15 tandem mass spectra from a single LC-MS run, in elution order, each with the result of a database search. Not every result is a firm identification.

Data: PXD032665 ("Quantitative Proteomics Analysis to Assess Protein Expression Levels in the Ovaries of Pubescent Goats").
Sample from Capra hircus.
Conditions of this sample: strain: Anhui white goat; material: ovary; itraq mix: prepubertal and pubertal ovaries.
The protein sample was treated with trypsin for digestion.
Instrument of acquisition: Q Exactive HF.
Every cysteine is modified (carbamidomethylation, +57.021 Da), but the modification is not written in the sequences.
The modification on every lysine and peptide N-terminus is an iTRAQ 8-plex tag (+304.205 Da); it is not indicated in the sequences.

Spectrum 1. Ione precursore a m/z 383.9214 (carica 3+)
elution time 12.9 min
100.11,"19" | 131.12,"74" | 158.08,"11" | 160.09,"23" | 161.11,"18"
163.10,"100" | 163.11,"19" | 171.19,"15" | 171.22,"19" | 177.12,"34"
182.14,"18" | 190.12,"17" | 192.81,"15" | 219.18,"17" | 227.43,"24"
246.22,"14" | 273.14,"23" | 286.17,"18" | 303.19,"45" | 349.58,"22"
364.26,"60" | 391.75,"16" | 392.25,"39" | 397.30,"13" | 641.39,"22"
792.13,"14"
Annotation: no ion series assigned
Peptide: no confident match

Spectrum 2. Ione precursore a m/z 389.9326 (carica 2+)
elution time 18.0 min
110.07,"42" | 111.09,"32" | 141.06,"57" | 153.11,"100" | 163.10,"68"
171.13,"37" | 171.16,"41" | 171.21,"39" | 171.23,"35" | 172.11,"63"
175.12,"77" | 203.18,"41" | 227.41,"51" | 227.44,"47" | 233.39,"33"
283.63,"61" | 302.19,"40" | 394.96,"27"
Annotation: no ion series assigned
Peptide: none found

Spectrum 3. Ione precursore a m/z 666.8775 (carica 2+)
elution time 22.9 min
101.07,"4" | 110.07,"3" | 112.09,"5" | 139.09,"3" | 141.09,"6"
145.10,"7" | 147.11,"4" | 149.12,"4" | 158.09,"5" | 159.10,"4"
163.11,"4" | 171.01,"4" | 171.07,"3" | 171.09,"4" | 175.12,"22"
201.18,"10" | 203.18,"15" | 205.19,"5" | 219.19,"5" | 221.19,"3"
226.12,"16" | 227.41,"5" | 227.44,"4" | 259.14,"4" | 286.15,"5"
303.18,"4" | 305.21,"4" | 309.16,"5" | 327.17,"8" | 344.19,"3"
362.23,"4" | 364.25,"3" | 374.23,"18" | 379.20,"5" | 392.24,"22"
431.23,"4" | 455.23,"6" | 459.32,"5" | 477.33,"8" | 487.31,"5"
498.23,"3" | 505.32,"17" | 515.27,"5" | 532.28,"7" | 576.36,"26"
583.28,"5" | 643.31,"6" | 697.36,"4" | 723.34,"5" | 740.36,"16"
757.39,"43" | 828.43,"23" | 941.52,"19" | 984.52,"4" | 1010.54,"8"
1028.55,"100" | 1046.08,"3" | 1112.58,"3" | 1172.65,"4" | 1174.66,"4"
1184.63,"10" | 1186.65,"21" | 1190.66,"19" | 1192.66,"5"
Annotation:
175.12,y1
303.18,y2
431.23,y3
532.28,y4
757.39,y6
379.20,y6++
828.43,y7
941.52,y8
392.24,b1
505.32,b2
576.36,b3
158.09,y1-NH3
286.15,y2-NH3
515.27,y4-NH3
643.31,y5-NH3
740.36,y6-NH3
487.31,b2-H2O
364.25,a1
477.33,a2
309.16,internal PQT-H2O
327.17,internal PQT
455.23,internal PQTQ
583.28,internal PQTQQ
101.07,Q immonium
112.09,R-NH3 immonium
305.21,tag ion
Peptide: SLAPQTQQR (95%)
Calculated mass: 1331.7464 Da; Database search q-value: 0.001

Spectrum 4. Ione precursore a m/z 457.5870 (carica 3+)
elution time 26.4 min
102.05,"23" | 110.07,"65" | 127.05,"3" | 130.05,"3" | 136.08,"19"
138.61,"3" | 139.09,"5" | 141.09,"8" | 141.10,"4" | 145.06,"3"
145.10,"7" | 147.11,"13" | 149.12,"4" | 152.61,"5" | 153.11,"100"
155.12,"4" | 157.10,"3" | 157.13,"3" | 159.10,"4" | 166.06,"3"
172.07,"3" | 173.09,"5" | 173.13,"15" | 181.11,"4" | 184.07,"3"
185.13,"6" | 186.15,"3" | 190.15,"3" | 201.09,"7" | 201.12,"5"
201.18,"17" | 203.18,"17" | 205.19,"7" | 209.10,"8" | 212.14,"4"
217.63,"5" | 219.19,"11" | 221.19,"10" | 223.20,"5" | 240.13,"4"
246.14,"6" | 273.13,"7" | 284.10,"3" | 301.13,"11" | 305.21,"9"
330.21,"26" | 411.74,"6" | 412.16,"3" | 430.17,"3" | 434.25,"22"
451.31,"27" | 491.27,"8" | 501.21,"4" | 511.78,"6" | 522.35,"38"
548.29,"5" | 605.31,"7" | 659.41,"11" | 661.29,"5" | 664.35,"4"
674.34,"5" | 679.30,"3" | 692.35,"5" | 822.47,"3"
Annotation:
451.31,y1
434.25,b1
491.27,b2
548.29,b3
605.31,b4
102.05,E immonium
305.21,tag ion
Peptide: EGGGGSGNK (70%)

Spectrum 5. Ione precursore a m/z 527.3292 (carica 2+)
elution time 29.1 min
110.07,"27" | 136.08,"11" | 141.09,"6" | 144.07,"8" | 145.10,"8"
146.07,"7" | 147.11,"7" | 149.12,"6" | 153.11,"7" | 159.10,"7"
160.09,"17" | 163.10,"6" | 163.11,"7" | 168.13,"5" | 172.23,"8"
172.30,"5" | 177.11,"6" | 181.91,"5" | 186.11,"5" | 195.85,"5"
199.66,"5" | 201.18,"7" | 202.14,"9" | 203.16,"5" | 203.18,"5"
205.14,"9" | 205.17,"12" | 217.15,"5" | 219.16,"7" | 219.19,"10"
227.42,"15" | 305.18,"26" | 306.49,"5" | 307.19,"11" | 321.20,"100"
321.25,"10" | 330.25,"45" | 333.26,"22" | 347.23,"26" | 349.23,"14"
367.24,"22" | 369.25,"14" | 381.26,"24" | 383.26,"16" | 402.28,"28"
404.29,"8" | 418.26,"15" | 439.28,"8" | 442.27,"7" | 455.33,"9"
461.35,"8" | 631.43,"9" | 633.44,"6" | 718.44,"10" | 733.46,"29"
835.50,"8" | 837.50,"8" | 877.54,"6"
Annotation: no ion series assigned
Peptide: not identified

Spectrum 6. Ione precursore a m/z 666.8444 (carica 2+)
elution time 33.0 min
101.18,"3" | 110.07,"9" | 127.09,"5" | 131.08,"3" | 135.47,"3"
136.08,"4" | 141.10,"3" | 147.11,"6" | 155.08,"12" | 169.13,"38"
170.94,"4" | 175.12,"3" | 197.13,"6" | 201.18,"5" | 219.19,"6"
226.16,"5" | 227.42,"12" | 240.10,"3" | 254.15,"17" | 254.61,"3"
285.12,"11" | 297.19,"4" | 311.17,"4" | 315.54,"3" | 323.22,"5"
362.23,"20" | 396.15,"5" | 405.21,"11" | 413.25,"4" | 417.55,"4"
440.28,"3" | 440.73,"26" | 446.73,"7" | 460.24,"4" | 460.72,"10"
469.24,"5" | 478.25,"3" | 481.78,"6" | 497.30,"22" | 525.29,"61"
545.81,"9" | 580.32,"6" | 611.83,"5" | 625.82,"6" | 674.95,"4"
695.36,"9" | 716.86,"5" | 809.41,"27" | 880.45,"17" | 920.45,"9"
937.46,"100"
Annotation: no ion series assigned
Peptide: none found

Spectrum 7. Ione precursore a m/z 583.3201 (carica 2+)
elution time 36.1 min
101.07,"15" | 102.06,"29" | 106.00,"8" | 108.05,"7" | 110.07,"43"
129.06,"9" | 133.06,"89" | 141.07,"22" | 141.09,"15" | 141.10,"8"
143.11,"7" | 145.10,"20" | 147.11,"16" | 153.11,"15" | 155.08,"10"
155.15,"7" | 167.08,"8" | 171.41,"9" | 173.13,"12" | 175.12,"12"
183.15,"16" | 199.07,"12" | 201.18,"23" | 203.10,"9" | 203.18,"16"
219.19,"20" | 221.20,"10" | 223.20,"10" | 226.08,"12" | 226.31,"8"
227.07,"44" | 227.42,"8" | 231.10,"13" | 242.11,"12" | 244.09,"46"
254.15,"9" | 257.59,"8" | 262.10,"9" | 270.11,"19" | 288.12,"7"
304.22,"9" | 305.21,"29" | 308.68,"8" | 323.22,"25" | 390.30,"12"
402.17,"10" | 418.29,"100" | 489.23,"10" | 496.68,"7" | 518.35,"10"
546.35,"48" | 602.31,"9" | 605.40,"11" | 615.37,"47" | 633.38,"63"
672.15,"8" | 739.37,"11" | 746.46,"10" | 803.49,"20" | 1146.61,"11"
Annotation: no ion series assigned
Peptide: unidentified

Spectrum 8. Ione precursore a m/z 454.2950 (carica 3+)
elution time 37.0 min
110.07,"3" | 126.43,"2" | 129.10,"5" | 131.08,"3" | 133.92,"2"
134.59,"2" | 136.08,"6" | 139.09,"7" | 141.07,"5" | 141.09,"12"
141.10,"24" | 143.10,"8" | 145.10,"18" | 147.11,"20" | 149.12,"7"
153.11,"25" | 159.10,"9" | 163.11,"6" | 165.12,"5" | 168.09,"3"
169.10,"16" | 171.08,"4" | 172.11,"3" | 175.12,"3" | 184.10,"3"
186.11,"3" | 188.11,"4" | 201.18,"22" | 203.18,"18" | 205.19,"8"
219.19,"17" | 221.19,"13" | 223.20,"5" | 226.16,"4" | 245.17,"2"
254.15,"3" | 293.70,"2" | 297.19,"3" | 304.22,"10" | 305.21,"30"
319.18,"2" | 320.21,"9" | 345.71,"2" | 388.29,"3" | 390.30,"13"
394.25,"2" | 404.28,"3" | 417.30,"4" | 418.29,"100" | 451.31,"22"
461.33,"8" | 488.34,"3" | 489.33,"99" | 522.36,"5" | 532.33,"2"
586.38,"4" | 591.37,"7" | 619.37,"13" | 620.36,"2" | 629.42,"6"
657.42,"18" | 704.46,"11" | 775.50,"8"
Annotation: no ion series assigned
Peptide: none found

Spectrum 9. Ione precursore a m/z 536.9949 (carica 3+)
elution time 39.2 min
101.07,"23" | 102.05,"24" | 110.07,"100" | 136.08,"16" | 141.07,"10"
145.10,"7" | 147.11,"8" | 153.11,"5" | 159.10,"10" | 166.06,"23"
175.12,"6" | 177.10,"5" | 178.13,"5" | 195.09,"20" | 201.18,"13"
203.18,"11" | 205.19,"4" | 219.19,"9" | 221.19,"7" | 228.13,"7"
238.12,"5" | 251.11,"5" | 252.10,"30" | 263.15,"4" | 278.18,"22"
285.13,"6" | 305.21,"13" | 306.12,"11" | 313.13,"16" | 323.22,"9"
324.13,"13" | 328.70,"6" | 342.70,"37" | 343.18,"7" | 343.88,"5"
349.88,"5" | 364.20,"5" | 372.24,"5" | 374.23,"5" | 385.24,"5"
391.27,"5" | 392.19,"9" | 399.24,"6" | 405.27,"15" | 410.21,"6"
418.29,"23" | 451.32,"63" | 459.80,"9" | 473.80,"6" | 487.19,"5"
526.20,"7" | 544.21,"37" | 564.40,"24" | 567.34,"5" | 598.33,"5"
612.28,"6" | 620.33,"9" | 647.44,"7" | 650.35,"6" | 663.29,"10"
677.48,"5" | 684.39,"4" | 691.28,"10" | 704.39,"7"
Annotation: no ion series assigned
Peptide: not identified

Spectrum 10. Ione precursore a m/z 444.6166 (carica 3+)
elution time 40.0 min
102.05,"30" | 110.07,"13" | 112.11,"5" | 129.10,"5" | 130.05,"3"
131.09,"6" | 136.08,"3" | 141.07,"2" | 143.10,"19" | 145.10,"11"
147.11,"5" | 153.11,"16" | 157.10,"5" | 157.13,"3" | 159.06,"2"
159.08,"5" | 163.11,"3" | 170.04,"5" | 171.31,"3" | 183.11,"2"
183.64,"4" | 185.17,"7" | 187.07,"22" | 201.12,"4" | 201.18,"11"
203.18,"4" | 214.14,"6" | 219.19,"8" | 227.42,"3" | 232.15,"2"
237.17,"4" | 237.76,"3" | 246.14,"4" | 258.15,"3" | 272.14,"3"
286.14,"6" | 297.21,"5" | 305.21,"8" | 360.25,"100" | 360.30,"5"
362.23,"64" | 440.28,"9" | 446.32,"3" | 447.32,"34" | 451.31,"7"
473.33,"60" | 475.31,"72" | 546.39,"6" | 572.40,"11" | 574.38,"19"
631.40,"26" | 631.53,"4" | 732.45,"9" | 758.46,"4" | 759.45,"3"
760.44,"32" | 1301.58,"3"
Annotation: no ion series assigned
Peptide: not identified

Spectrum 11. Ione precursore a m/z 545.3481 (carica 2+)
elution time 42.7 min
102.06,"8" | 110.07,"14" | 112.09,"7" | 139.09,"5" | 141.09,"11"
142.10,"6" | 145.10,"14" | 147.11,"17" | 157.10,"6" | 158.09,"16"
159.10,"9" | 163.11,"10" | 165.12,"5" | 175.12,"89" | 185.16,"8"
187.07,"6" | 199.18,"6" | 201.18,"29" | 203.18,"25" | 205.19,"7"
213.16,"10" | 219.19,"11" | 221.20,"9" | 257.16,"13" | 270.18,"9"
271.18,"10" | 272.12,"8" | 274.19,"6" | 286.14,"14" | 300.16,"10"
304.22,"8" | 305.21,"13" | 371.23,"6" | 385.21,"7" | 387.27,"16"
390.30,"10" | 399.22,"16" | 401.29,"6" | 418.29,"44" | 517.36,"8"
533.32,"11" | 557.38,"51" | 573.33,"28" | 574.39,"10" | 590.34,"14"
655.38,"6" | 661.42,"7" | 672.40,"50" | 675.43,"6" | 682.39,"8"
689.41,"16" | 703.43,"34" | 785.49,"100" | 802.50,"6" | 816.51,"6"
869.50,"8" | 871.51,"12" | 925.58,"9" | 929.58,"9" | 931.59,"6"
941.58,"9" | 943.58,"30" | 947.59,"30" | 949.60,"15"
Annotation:
175.12,y1
274.19,y2
387.27,y3
573.33,y5
672.40,y6
418.29,b1
517.36,b2
574.39,b3
703.43,b4
816.51,b5
158.09,y1-NH3
257.16,y2-NH3
655.38,y6-NH3
390.30,a1
675.43,a4
286.14,internal VGE
300.16,internal GEI
399.22,internal VGEI
102.06,E immonium
112.09,R-NH3 immonium
Peptide: IVGEIVR (35%); alternatively LVGEIVR (35%)

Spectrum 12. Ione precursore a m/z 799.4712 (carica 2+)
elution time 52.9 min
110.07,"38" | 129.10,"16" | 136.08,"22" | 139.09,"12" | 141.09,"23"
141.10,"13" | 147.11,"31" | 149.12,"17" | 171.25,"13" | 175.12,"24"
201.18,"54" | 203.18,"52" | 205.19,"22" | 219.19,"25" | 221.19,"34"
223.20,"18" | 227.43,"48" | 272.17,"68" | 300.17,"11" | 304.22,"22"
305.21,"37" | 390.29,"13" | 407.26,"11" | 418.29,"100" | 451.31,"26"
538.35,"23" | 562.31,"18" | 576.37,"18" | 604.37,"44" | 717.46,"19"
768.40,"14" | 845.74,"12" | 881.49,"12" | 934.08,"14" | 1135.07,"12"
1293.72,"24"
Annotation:
451.31,y1
538.35,y2
768.40,y4
881.49,y5
418.29,b1
604.37,b2
717.46,b3
390.29,a1
576.37,a2
305.21,tag ion
Peptide: LWLLDDSK (75%)

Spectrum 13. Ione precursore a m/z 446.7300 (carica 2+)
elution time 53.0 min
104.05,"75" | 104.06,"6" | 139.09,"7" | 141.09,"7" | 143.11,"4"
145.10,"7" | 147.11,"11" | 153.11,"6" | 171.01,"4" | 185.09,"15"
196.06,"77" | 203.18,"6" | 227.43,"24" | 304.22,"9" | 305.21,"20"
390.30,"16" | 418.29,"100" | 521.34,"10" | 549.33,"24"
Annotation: no ion series assigned
Peptide: no confident match

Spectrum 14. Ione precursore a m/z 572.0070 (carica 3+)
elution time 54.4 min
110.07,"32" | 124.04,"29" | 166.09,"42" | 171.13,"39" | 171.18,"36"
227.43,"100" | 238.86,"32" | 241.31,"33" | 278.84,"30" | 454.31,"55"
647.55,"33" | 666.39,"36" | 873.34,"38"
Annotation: no ion series assigned
Peptide: unidentified

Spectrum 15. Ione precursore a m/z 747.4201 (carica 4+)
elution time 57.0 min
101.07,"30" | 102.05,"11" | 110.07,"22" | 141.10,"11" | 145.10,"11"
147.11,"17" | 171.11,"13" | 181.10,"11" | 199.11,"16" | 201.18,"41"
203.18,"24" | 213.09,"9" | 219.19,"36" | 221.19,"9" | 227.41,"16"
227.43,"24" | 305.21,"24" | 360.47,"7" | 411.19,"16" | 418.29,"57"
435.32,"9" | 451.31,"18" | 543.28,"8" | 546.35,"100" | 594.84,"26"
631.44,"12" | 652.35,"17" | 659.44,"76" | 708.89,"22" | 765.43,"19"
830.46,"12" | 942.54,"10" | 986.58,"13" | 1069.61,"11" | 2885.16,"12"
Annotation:
451.31,y1
594.84,y7++
652.35,y8++
708.89,y9++
765.43,y10++
418.29,b1
546.35,b2
659.44,b3
986.58,b6
1069.61,b7-H2O
631.44,a3
171.11,internal PT-CO
181.10,internal PT-H2O
199.11,internal PT
101.07,Q immonium
102.05,E immonium
110.07,H immonium
305.21,tag ion
Peptide: LQLPTETLQELLDVHRDTEK (90%)
Calculated mass: 2985.6596 Da; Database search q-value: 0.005; Protein's organism: Capra hircus